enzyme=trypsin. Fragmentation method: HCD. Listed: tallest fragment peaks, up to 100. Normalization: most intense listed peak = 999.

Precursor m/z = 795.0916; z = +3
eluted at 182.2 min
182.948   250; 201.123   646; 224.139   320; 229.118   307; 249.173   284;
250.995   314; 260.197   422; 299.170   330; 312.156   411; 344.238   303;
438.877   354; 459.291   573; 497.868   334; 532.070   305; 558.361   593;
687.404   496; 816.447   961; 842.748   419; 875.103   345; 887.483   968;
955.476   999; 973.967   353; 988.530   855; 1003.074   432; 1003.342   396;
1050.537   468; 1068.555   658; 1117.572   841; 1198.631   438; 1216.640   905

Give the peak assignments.
y2+ +LK (260.197) | y4+ +AQ (459.291) | y5+ +V (558.361) | y6+ +E (687.404) | y7+ +E (816.447) | y8+ +A (887.483) | y9+ +T (988.530) | y10+ +E (1117.572) | y11+ +V (1216.640) | b8+ (955.476) | b9+ +I (1068.555) | y11-H2O+ (1198.631) | b9-H2O+ (1050.537) | int. SI (201.123) | int. VE (229.118) | int. VAQ (299.170)

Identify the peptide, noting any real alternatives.
[Gln->pyro-Glu]-QKKEELESIVVETAEEVAQLK
Chance of being right: 0.99

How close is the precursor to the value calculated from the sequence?
That is an error of 0.0 ppm, since the calculated m/z is 795.0916.

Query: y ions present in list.
y2, y4, y5, y6, y7, y8, y9, y10 and y11.

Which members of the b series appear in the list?
b8 and b9.

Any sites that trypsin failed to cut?
The count is 2, after K2 and K3.